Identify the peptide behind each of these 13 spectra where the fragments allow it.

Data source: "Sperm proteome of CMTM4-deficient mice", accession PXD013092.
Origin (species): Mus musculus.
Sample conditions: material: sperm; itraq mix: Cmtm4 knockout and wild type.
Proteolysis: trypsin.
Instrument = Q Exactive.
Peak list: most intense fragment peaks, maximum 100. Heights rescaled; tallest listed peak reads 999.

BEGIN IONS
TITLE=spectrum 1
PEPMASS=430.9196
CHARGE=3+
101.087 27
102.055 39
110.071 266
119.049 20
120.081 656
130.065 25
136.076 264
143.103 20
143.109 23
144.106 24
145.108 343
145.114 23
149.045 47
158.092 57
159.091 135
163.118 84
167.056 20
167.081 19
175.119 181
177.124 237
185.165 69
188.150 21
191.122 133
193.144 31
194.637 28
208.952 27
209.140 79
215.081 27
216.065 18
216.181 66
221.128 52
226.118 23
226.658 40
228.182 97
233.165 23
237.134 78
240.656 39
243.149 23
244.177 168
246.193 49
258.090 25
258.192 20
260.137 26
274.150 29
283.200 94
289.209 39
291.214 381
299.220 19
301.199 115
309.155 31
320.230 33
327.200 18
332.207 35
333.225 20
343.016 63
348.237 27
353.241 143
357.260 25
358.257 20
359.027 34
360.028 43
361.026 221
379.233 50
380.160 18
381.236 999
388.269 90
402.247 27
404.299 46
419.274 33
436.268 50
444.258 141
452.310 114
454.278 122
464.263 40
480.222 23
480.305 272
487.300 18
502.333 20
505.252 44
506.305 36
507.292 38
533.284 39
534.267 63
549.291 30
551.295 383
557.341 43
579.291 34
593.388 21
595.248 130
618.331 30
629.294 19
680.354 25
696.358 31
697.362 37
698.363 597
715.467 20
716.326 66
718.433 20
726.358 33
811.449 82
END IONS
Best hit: [+144.1021]-VHVIFN[-17.0265]YK[+144.1021]
Est. probability: 75%
Measured neutral mass: 1289.737 Da
Peak annotations:
291.21 y1
454.28 y2
551.30 y3
698.36 y4
811.45 y5
244.18 b1
381.24 b2
191.12 b2^2
480.31 b3
240.66 b3^2
593.39 b4
436.27 y2-18
533.28 y3-18
534.27 y3-17
680.35 y4-18
216.18 a1
353.24 a2
452.31 a3
209.14 internal HV-28
237.13 internal HV
110.07 Imm-H
120.08 Imm-F
136.08 Imm-Y
145.11 intact tag

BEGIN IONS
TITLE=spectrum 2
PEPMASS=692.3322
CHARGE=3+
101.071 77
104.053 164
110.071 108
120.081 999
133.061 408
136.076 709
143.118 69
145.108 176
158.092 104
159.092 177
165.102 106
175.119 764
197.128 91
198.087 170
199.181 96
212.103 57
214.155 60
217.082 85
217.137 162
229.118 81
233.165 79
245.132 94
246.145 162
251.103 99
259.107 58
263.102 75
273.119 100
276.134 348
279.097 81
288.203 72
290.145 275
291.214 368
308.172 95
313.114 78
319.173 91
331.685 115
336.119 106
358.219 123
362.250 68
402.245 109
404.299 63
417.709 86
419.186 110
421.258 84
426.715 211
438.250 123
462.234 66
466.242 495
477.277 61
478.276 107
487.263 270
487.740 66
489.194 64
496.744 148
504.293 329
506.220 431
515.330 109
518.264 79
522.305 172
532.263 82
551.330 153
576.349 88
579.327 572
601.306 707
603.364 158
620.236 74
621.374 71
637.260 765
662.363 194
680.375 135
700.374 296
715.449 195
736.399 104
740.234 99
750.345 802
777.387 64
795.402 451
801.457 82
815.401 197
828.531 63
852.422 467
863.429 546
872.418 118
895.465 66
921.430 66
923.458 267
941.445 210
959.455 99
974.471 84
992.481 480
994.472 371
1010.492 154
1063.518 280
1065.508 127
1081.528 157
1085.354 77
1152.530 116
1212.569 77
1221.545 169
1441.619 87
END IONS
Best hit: [+144.1021]-SSFLTDGASAMLIMSEDR
Est. probability: 99%
Protein's organism: Mus musculus; Measured neutral mass: 2073.975 Da
Peak annotations:
175.12 y1
290.15 y2
419.19 y3
506.22 y4
637.26 y5
750.35 y6
863.43 y7
994.47 y8
1065.51 y9
1152.53 y10
319.17 b2
466.24 b3
579.33 b4
680.38 b5
795.40 b6
852.42 b7
923.46 b8
1010.49 b9
1081.53 b10
1212.57 b11
158.09 y1-17
273.12 y2-17
489.19 y4-17
620.24 y5-17
662.36 b5-18
777.39 b6-18
992.48 b9-18
1063.52 b10-18
438.25 a3
551.33 a4
895.47 a8
217.08 internal TD
217.14 internal ML-28
245.13 internal ML
358.22 internal MLI
104.05 Imm-M
120.08 Imm-F
145.11 intact tag

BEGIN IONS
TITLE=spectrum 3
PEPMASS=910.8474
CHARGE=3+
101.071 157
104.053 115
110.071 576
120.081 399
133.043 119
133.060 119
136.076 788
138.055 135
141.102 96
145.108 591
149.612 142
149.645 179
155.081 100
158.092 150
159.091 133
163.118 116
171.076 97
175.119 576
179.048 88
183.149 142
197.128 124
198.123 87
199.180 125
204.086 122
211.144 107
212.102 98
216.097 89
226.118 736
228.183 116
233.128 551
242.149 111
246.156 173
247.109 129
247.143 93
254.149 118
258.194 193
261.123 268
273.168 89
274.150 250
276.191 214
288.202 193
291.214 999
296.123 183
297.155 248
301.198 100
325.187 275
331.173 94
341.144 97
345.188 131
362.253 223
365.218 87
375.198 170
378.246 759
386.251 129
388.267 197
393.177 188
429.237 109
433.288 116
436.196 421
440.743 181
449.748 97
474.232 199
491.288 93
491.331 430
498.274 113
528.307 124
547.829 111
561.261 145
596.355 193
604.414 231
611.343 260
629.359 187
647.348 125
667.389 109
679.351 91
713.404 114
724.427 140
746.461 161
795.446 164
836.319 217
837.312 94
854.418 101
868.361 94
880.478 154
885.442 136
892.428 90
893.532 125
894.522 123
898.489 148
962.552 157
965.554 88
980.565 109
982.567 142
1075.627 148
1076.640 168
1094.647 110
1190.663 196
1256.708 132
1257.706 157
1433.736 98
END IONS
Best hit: [+144.1021]-HFVTISSPLATQIPQAVGAAYAAK[+144.1021] as its M+1 isotope
Est. probability: 99%
Protein's organism: Mus musculus; Measured neutral mass: 2729.520 Da (M+1 peak)
Peak annotations:
291.21 y1
362.25 y2
433.29 y3
596.36 y4
667.39 y5
795.45 y7
894.52 y8
965.55 y9
1190.66 y11
429.24 b2
528.31 b3
629.36 b4
611.34 b4-18
724.43 b5-18
898.49 b7-18
449.75 b7-18^2
498.27 b8-18^2
297.16 internal PQA
101.07 Imm-Q
110.07 Imm-H
120.08 Imm-F
136.08 Imm-Y
145.11 intact tag

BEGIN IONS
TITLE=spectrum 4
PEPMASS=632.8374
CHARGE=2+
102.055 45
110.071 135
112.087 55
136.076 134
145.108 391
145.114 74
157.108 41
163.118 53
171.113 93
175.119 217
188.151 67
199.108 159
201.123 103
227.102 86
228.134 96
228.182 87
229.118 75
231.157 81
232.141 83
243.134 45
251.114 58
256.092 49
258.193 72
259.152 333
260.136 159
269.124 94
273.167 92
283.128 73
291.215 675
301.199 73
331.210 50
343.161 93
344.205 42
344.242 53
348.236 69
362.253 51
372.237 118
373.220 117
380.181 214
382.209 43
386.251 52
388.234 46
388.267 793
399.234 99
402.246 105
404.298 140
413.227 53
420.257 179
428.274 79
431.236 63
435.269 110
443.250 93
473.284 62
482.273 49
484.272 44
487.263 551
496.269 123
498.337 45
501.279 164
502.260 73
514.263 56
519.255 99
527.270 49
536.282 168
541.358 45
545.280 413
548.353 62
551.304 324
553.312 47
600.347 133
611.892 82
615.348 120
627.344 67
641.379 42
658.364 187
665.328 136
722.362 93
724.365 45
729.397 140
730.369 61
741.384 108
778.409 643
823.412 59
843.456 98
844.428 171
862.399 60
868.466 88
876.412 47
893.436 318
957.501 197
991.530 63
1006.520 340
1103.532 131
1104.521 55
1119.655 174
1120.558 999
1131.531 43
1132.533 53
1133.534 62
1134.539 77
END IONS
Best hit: [+144.1021]-NLDIERPTY
Est. probability: 99%
Measured neutral mass: 1263.660 Da
Peak annotations:
283.13 y2
380.18 y3
536.28 y4
665.33 y5
778.41 y6
893.44 y7
1006.52 y8
259.15 b1
372.24 b2
487.26 b3
600.35 b4
443.25 b6^2
519.26 y4-17
876.41 y7-17
868.47 b6-17
231.16 a1
344.24 a2
399.23 internal IER
514.26 internal DIER
102.06 Imm-E
112.09 Imm-R-17
136.08 Imm-Y
145.11 intact tag

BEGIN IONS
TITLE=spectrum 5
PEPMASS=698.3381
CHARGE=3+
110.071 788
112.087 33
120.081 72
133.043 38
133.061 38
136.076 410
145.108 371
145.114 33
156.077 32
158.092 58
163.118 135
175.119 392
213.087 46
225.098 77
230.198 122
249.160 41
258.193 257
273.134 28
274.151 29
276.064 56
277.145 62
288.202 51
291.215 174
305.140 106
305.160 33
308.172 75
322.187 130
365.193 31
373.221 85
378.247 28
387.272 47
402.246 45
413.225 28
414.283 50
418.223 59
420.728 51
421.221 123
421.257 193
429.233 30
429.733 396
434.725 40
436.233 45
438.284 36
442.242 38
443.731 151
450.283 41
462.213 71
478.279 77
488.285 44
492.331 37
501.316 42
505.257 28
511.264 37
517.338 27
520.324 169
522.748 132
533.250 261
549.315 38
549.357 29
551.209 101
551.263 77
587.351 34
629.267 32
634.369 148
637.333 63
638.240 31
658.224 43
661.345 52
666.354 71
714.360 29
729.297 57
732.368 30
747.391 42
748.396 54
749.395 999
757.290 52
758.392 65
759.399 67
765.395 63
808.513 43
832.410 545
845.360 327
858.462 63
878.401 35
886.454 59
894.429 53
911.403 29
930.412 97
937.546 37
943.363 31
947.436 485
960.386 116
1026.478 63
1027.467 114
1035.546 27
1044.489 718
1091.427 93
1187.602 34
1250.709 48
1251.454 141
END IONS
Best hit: [+144.1021]-LYVNDHYPN[+0.9840]GNC[+57.0215]NVLR
Est. probability: 90%
Protein's organism: Mus musculus; Measured neutral mass: 2091.992 Da
Peak annotations:
175.12 y1
288.20 y2
387.27 y3
501.32 y4
661.35 y5
832.41 y7
947.44 y8
1044.49 y9
522.75 y9^2
258.19 b1
421.26 b2
520.32 b3
634.37 b4
749.40 b5
886.45 b6
443.73 b6^2
158.09 y1-17
930.41 y8-17
1027.47 y9-17
732.37 b5-17
434.73 b6-18^2
845.36 b13-17^2
230.20 a1
492.33 a3
858.46 a6
213.09 internal PN[+0.9840]
658.22 internal PN[+0.9840]GNC[+57.0215]N
110.07 Imm-H
112.09 Imm-R-17
133.04 Imm-C(cam)
136.08 Imm-Y
145.11 intact tag

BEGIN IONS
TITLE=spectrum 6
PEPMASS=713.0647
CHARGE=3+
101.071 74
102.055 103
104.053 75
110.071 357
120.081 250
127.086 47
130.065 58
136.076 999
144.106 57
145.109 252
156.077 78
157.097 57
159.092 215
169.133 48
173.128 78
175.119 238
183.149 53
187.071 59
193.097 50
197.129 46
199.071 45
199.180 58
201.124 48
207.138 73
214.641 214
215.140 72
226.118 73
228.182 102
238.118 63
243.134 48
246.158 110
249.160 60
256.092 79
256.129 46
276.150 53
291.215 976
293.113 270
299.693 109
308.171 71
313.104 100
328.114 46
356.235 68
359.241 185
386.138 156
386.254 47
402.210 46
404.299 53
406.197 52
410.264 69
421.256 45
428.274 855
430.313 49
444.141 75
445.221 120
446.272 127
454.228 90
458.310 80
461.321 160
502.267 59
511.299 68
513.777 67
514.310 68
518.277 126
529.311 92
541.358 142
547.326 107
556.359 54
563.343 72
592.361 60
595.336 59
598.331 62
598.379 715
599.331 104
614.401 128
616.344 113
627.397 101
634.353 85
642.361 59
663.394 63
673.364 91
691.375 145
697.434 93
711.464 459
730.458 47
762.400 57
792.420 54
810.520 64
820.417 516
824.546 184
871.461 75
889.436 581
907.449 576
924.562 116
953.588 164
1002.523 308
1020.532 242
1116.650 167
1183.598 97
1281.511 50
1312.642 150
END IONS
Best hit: [+144.1021]-TLSTSGESLYEILGLHK[+144.1021] as its M+1 isotope
Est. probability: 99%
Protein's organism: Mus musculus; Measured neutral mass: 2136.172 Da (M+1 peak)
Peak annotations:
291.22 y1
428.27 y2
214.64 y2^2
541.36 y3
598.38 y4
299.69 y4^2
711.46 y5
356.24 y5^2
824.55 y6
953.59 y7
1116.65 y8
246.16 b1
359.24 b2
446.27 b3
547.33 b4
634.35 b5
691.38 b6
820.42 b7
907.45 b8
1020.53 b9
1183.60 b10
1312.64 b11
410.26 y2-18
529.31 b4-18
616.34 b5-18
673.36 b6-18
889.44 b8-18
1002.52 b9-18
792.42 a7
173.13 internal LS-28
187.07 internal GE
201.12 internal LS
215.14 internal EI-28
243.13 internal EI
293.11 internal YE
308.17 internal GLH
406.20 internal LYE
421.26 internal LGLH
102.06 Imm-E
110.07 Imm-H
136.08 Imm-Y
145.11 intact tag

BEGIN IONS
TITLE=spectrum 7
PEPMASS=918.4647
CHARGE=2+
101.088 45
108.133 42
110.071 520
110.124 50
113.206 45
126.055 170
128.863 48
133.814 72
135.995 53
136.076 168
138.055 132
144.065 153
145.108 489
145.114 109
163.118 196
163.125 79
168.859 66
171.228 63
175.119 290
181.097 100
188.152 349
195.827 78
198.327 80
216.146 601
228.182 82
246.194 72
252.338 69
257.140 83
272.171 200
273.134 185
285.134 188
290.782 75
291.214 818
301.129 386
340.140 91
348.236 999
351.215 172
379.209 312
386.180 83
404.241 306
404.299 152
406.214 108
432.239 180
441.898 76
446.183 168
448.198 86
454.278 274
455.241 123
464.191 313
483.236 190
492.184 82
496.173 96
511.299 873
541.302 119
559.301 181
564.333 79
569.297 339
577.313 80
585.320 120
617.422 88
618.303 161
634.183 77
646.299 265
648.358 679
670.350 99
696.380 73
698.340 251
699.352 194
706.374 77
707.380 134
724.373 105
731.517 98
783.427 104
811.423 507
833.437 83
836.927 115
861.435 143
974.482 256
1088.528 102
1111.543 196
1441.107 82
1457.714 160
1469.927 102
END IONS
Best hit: [+144.1021]-AYPTFHYYHYGK[+144.1021] as its M+1 isotope
Est. probability: 99%
Protein's organism: Mus musculus; Measured neutral mass: 1834.915 Da (M+1 peak)
Peak annotations:
291.21 y1
348.24 y2
511.30 y3
648.36 y4
811.42 y5
974.48 y6
1111.54 y7
216.15 b1
379.21 b2
577.31 b4
724.37 b5
861.44 b6
559.30 b4-18
706.37 b5-18
188.15 a1
351.22 a2
696.38 a5
833.44 a6
257.14 internal FH-28
273.13 internal HY-28
285.13 internal FH
301.13 internal HY
386.18 internal TFH
448.20 internal FHY
464.19 internal HYY
483.24 internal PTFH
646.30 internal PTFHY
110.07 Imm-H
136.08 Imm-Y
145.11 intact tag
707.38 b5-18 isotope

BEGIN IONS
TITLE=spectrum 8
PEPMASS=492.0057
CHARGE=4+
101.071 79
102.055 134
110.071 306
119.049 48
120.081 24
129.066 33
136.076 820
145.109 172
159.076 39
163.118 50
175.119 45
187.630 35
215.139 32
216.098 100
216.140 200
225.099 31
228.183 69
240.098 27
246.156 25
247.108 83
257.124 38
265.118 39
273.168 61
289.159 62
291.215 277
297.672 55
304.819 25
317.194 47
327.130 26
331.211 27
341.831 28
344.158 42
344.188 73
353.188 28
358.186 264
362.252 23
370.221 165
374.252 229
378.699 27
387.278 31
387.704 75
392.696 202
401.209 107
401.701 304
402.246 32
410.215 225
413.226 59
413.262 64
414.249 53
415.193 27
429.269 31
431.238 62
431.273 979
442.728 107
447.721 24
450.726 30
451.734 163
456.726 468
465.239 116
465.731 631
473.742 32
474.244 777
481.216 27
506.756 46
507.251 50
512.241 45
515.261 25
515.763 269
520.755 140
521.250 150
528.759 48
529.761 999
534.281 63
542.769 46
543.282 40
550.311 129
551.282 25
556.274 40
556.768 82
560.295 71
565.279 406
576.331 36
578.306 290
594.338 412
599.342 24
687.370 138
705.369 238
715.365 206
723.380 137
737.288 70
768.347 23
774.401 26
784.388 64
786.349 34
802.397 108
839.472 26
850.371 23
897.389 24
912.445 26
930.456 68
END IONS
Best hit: [+144.1021]-QGTFHSQQALEYGT[-18.0106]K[+144.1021]
Est. probability: 90%
Protein's organism: Mus musculus; Measured neutral mass: 1963.994 Da
Peak annotations:
291.22 y1
374.25 y2
187.63 y2^2
431.27 y3
216.14 y3^2
594.34 y4
297.67 y4^2
723.38 y5
273.17 b1
431.24 b3
578.31 b4
715.37 b5
358.19 b5^2
802.40 b6
401.70 b6^2
930.46 b7
465.73 b7^2
529.76 b8^2
565.28 b9^2
413.26 y3-18
414.25 y3-17
576.33 y4-18
289.16 y4-17^2
705.37 y5-18
353.19 y5-18^2
413.23 b3-18
560.30 b4-18
784.39 b6-18
392.70 b6-18^2
912.45 b7-18
456.73 b7-18^2
520.76 b8-18^2
521.25 b8-17^2
556.27 b9-18^2
556.77 b9-17^2
550.31 a4
687.37 a5
774.40 a6
159.08 internal GT
216.10 internal SQ
225.10 internal HS
257.12 internal QQ
344.16 internal SQQ
415.19 internal SQQA
481.22 internal HSQQ
101.07 Imm-Q
102.06 Imm-E
110.07 Imm-H
120.08 Imm-F
136.08 Imm-Y
145.11 intact tag

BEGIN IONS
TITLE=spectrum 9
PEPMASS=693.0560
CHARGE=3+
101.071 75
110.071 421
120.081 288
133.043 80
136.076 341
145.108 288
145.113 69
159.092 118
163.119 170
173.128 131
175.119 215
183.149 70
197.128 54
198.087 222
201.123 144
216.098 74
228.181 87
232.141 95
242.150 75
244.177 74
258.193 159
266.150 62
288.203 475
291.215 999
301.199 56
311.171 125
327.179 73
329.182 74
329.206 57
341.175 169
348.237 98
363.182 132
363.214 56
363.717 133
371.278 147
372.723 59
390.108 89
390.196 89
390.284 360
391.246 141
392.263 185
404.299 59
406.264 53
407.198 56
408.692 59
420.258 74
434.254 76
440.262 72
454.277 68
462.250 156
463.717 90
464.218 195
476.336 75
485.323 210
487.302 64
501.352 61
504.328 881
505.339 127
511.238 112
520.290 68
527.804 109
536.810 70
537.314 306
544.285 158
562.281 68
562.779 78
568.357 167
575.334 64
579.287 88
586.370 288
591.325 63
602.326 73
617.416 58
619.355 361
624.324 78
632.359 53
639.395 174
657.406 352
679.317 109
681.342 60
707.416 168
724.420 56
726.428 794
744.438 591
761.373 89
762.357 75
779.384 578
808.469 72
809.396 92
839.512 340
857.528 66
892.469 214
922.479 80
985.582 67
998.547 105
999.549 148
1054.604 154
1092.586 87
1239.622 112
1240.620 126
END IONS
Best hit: [+144.1021]-IINTASIQSLIC[+57.0215]N[+0.9840]NVK[+144.1021]
Est. probability: 95%
Protein's organism: Mus musculus; Measured neutral mass: 2076.146 Da
Peak annotations:
291.22 y1
390.28 y2
504.33 y3
619.36 y4
779.38 y5
390.20 y5^2
892.47 y6
1092.59 y8
258.19 b1
371.28 b2
485.32 b3
586.37 b4
657.41 b5
744.44 b6
857.53 b7
985.58 b8
487.30 y3-17
602.33 y4-17
762.36 y5-17
568.36 b4-18
639.40 b5-18
726.43 b6-18
839.51 b7-18
1054.60 b9-18
173.13 internal SI-28
198.09 internal NT-18
201.12 internal SI
216.10 internal NT
242.15 internal IQ
311.17 internal INT-18
329.18 internal INT
390.11 internal C[+57.0215]N[+0.9840]N
101.07 Imm-Q
133.04 Imm-C(cam)
145.11 intact tag

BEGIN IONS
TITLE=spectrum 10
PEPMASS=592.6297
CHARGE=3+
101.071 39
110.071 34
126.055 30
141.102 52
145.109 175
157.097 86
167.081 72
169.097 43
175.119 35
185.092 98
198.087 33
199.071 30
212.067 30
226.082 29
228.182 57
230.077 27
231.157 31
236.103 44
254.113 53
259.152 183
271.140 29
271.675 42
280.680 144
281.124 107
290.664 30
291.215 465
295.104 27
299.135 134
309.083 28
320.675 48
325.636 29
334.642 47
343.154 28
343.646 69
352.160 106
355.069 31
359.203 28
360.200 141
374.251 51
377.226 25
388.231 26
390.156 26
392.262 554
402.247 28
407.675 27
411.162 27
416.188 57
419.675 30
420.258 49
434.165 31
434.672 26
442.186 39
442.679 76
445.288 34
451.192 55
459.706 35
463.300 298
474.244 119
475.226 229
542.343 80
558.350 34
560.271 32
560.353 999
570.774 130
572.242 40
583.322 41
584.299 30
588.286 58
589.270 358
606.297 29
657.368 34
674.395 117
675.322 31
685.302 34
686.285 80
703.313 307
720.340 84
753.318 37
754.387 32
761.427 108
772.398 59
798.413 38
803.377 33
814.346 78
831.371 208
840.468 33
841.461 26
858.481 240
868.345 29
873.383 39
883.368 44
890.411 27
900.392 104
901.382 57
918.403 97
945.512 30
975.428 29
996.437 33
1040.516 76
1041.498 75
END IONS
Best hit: [+144.1021]-NTN[+0.9840]NNQSPSNPATK[+144.1021]
Est. probability: 55%
Other contenders: [+144.1021]-NTNN[+0.9840]NQSPSNPATK[+144.1021], 40%
Measured neutral mass: 1774.867 Da
Peak annotations for the first candidate:
291.22 y1
392.26 y2
463.30 y3
560.35 y4
280.68 y4^2
674.40 y5
761.43 y6
858.48 y7
945.51 y8
259.15 b1
360.20 b2
475.23 b3
589.27 b4
703.31 b5
831.37 b6
918.40 b7
374.25 y2-18
445.29 y3-18
542.34 y4-18
271.68 y4-18^2
657.37 y5-17
840.47 y7-18
841.46 y7-17
572.24 b4-17
685.30 b5-18
686.29 b5-17
814.35 b6-17
900.39 b7-18
901.38 b7-17
231.16 a1
675.32 a5
803.38 a6
890.41 a7
141.10 internal PA-28
157.10 internal SP-28
167.08 internal SP-18
169.10 internal PA
185.09 internal SP
230.08 internal N[+0.9840]N
281.12 internal PSN-18
299.14 internal PSN
101.07 Imm-Q
145.11 intact tag

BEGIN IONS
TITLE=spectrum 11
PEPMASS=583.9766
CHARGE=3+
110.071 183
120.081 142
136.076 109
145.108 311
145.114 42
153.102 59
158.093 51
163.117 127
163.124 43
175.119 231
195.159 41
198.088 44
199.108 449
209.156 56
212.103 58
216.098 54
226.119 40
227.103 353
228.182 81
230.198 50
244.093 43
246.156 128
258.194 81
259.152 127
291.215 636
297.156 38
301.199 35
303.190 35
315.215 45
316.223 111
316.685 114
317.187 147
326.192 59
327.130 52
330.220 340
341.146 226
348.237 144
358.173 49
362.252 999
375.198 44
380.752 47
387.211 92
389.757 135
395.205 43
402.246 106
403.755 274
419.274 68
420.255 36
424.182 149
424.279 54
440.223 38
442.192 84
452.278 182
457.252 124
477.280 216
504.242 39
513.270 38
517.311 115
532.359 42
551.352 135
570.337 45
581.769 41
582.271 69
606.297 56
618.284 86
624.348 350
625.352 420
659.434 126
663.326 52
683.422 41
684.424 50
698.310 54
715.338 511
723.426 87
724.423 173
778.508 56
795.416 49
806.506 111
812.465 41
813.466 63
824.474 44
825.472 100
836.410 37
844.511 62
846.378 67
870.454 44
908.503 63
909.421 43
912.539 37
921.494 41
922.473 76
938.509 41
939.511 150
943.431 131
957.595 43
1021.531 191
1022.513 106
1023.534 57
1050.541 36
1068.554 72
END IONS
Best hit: [+144.1021]-K[+144.1021]IEFPMPNEEAR as its M+1 isotope
Est. probability: 90%
Protein's organism: Mus musculus; Measured neutral mass: 1748.908 Da (M+1 peak)
Peak annotations:
175.12 y1
246.16 y2
375.20 y3
504.24 y4
618.28 y5
715.34 y6
358.17 y6^2
846.38 y7
943.43 y8
209.16 b1^2
659.43 b3
330.22 b3^2
806.51 b4
403.76 b4^2
452.28 b5^2
158.09 y1-17
698.31 y6-17
778.51 a4
341.15 internal PNE
120.08 Imm-F
145.11 intact tag

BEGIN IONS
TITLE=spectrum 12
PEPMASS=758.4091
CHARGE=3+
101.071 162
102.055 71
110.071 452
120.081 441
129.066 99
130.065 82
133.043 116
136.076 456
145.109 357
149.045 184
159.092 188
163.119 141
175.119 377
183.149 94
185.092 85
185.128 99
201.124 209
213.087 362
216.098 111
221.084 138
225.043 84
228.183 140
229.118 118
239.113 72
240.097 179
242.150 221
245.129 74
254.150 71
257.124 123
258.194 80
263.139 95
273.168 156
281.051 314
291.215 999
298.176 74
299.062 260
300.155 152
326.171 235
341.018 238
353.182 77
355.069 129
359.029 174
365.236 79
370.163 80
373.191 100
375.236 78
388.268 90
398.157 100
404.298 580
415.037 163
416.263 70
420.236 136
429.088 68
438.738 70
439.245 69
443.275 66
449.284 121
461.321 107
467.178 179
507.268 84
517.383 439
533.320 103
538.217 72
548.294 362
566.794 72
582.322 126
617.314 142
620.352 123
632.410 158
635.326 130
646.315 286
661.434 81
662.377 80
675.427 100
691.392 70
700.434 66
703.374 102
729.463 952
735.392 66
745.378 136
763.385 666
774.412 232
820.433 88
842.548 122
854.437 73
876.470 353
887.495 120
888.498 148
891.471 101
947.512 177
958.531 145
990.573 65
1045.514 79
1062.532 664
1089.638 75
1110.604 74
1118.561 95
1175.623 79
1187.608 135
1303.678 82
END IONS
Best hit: [+144.1021]-FSQLAEAYEVLSDEVK[+144.1021]R as its M+1 isotope
Est. probability: 90%
Protein's organism: Mus musculus; Measured neutral mass: 2272.205 Da (M+1 peak)
Peak annotations:
175.12 y1
675.43 y4
439.25 y6^2
990.57 y7
1089.64 y8
947.51 y15^2
507.27 b3
620.35 b4
691.39 b5
820.43 b6
891.47 b7
101.07 Imm-Q
102.06 Imm-E
120.08 Imm-F
136.08 Imm-Y
145.11 intact tag

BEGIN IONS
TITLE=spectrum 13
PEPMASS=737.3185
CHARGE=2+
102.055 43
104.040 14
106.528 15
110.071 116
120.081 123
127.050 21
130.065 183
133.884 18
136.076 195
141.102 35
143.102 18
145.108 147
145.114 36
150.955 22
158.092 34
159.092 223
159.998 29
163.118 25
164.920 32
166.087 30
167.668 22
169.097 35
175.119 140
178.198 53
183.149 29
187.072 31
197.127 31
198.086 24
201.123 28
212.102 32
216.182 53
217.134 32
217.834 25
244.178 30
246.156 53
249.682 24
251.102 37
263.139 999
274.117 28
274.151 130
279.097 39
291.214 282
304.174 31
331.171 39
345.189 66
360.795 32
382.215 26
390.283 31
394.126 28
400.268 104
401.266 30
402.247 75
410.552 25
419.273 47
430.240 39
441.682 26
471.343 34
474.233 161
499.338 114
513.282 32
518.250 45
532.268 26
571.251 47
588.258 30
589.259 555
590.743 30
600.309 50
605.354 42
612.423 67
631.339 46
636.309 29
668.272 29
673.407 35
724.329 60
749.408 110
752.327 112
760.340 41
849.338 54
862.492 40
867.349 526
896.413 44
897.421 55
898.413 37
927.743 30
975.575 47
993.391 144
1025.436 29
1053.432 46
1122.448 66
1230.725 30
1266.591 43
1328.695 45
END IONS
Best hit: [+144.1021]-EAEDYDWSAPF
Est. probability: 99%
Protein's organism: Mus musculus; Measured neutral mass: 1472.622 Da
Peak annotations:
166.09 y1
263.14 y2
274.15 b1
345.19 b2
474.23 b3
589.26 b4
752.33 b5
867.35 b6
1053.43 b7
571.25 b4-18
849.34 b6-18
1122.45 b8-18
246.16 a1
724.33 a5
1025.44 a7
141.10 internal AP-28
169.10 internal AP
251.10 internal DY-28
274.12 internal WS
279.10 internal DY
394.13 internal DYD
102.06 Imm-E
120.08 Imm-F
136.08 Imm-Y
159.09 Imm-W
145.11 intact tag